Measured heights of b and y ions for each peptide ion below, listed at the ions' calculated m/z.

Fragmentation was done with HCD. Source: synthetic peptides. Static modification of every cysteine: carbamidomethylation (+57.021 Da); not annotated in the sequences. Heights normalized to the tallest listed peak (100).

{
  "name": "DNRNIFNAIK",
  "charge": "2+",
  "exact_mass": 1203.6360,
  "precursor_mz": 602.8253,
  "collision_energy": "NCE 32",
  "data": [[147.113, 78, "y1"], [230.077, 1, "b2"], [260.197, 28, "y2"], [307.156, 1, "b5^2"], [331.234, 12, "y3"], [380.690, 5, "b6^2"], [386.178, 4, "b3"], [437.712, 21, "b7^2"], [445.277, 7, "y4"], [473.230, 34, "b8^2"], [500.221, 6, "b4"], [529.773, 2, "b9^2"], [545.312, 100, "y9^2"], [592.345, 9, "y5"], [613.305, 22, "b5"], [705.429, 3, "y6"], [760.374, 23, "b6"], [819.472, 4, "y7"], [874.417, 31, "b7"], [945.454, 97, "b8"], [1058.538, 38, "b9"]]
}

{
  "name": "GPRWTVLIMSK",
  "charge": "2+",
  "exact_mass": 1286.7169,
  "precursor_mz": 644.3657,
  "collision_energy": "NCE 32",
  "data": [[147.113, 64, "y1"], [234.145, 99, "y2"], [365.185, 65, "y3"], [405.735, 18, "b7^2"], [462.277, 13, "b8^2"], [478.269, 12, "y4"], [697.378, 29, "b6"], [810.462, 84, "b7"], [923.546, 100, "b8"], [1054.587, 56, "b9"], [1141.619, 21, "b10"]]
}

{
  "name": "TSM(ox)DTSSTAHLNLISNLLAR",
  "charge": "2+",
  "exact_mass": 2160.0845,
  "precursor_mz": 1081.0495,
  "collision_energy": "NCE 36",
  "data": [[175.119, 44, "y1"], [189.087, 14, "b2"], [246.156, 17, "y2"], [336.122, 6, "b3"], [359.240, 13, "y3"], [451.149, 10, "b4"], [472.324, 9, "y4"], [586.367, 13, "y5"], [632.380, 20, "y11^2"], [673.399, 58, "y6"], [761.939, 9, "y14^2"], [786.483, 52, "y7"], [855.979, 11, "y16^2"], [899.567, 33, "y8"], [1013.610, 100, "y9"], [1035.405, 5, "b10"], [1126.694, 95, "y10"], [1263.753, 71, "y11"], [1334.790, 43, "y12"], [1435.838, 20, "y13"], [1522.870, 15, "y14"], [1609.902, 17, "y15"], [1710.950, 7, "y16"]]
}

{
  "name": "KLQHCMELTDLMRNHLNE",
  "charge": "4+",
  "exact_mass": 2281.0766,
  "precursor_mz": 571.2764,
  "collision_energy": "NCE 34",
  "data": [[148.060, 100, "y1"], [242.186, 6, "b2"], [254.156, 16, "b4^2"], [262.103, 57, "y2"], [334.171, 24, "b5^2"], [370.245, 9, "b3"], [375.187, 8, "y3"], [399.691, 11, "b6^2"], [457.219, 3, "y7^2"], [464.212, 36, "b7^2"], [507.304, 32, "b4"], [512.246, 9, "y4"], [513.761, 16, "y8^2"], [520.754, 17, "b8^2"], [539.257, 8, "y13^3"], [571.278, 60, "b9^2"], [590.953, 7, "b14^3"], [592.601, 3, "y14^3"], [621.798, 17, "y10^2"], [626.289, 13, "y5"], [628.792, 13, "b10^2"], [636.639, 12, "b15^3"], [638.287, 8, "y15^3"], [667.334, 9, "b5"], [678.340, 14, "y11^2"], [718.668, 6, "y17^3"], [742.862, 16, "y12^2"], [782.390, 7, "y6"], [798.375, 3, "b6"], [808.382, 10, "y13^2"], [885.926, 28, "b14^2"], [888.397, 8, "y14^2"], [913.431, 8, "y7"], [927.418, 5, "b7"], [954.456, 16, "b15^2"], [1242.590, 3, "y10"]]
}

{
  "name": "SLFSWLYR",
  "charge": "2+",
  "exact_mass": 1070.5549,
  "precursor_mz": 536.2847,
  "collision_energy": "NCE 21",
  "data": [[175.119, 3, "y1"], [201.123, 45, "b2"], [319.176, 1, "y4^2"], [338.182, 10, "y2"], [348.192, 13, "b3"], [435.224, 5, "b4"], [436.227, 34, "y6^2"], [451.266, 12, "y3"], [492.769, 2, "y7^2"], [621.303, 1, "b5"], [637.346, 21, "y4"], [724.378, 49, "y5"], [734.387, 2, "b6"], [871.446, 100, "y6"], [897.451, 1, "b7"], [984.530, 1, "y7"]]
}

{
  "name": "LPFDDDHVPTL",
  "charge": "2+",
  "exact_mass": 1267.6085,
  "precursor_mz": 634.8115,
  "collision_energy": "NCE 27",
  "data": [[132.102, 2, "y1"], [211.144, 14, "b2"], [233.150, 7, "y2"], [330.202, 100, "y3"], [358.213, 3, "b3"], [420.680, 5, "b7^2"], [429.271, 4, "y4"], [470.214, 8, "b8^2"], [518.740, 4, "b9^2"], [569.264, 21, "b10^2"], [578.269, 65, "y10^2"], [796.384, 3, "y7"], [840.352, 20, "b7"], [911.411, 21, "y8"], [939.421, 84, "b8"], [1058.479, 20, "y9"], [1137.521, 2, "b10"], [1155.532, 7, "y10"]]
}

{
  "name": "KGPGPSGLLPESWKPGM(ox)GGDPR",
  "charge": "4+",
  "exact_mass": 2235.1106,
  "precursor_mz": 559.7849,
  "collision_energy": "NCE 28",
  "data": [[175.119, 2, "y1"], [186.124, 1, "b2"], [272.172, 100, "y2"], [340.198, 1, "b4"], [347.698, 3, "b8^2"], [404.240, 3, "b9^2"], [452.766, 2, "b10^2"], [465.727, 2, "y9^2"], [477.222, 46, "y13^3"], [501.242, 1, "y5"], [514.917, 1, "y14^3"], [517.287, 1, "b11^2"], [558.766, 2, "y10^2"], [602.282, 11, "y11^2"], [666.804, 8, "y12^2"], [684.339, 4, "y20^3"], [694.388, 59, "b8"], [715.330, 62, "y13^2"], [802.351, 8, "y8"], [807.472, 57, "b9"], [930.446, 1, "y9"]]
}